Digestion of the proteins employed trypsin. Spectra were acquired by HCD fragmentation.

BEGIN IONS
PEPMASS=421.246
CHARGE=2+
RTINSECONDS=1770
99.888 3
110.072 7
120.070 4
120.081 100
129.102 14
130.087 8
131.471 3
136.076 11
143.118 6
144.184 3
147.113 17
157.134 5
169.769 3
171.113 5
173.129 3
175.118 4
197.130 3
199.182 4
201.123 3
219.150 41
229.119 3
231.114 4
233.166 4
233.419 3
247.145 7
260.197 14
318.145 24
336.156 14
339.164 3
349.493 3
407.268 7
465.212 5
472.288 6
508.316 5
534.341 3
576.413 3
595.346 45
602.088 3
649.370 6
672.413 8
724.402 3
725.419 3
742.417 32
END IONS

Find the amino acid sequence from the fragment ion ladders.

Charge 2+ and m/z 421.246 put the neutral mass of the precursor at 840.477 Da.

Take water plus a proton (19.018) as the start and read the y series from the C-terminus:
y1 147.113: +128.095 = K
y2 260.197: +113.084 = L/I
y3 407.268: +147.071 = F
y4 508.316: +101.048 = T
y5 595.346: +87.030 = S
y6 742.417: +147.071 = F
Last y -> MH+ (whole peptide): 99.07 = V

For the matched peptide, VFSTFLK, the calculated mass is 840.475 Da. Telling L from I takes more than these masses.

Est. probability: 0.99
Peak annotations: y1 147.113 | y2 260.197 | y3 407.268 | y4 508.316 | y5 595.346 | y6 742.417 | b2 247.145 | y1-H2O 129.102 | y1-NH3 130.087 | y6-H2O 724.402 | a2 219.150 | FST-H2O internal 318.145 | FST internal 336.156 | F immonium 120.081